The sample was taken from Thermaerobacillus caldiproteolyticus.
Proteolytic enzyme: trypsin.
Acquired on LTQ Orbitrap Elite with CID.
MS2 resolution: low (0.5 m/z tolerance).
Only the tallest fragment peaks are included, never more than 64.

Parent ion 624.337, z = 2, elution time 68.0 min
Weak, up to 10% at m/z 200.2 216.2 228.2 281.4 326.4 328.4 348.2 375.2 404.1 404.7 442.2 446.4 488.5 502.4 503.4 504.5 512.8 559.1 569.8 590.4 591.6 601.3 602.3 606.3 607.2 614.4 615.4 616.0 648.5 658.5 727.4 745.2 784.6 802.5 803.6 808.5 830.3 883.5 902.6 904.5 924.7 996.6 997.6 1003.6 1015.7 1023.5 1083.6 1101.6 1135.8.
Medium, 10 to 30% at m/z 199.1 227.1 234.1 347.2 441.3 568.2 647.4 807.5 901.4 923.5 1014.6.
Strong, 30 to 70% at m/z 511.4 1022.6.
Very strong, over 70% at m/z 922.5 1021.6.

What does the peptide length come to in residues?
Length: 12 residues.

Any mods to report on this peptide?
Yep: carbamidomethylation on C5.

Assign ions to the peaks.
y2 234.1
y3 347.2
y4 446.4
y5 503.4
y6 590.4
y7 647.4
y8 807.5
y9 922.5
y10 1021.6
y10 2+ 511.4
y11 2+ 568.2
b2 227.1
b3 326.4
b4 441.3
b5 601.3
b6 658.5
b8 802.5
b9 901.4
b10 1014.6
b11 1101.6
y10-H2O 1003.6
y10-H2O 2+ 502.4
b7-H2O 727.4
b9-H2O 883.5
a2 199.1
precursor-H2O 2+ 615.4
b4 M+1 442.2
y5 M+1 504.5
y6 M+1 591.6
b5 M+1 602.3
y7 M+1 648.5
b8 M+1 803.6
y8 M+1 808.5
b9 M+1 902.6
y9 M+1 923.5
b10 M+1 1015.7
y10 M+1 1022.6

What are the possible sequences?
LLVDC(+57.02)GSGVLSK (prob. 0.99)

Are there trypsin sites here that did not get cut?
No site was missed.

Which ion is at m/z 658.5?
At m/z 658.5 the ion is b6, which denotes the first 6 residues (LLVDCG), charge 1+.

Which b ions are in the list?
b2, b3, b4, b5, b6, b8, b9, b10 and b11.

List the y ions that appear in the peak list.
y2, y3, y4, y5, y6, y7, y8, y9, y10 and y11.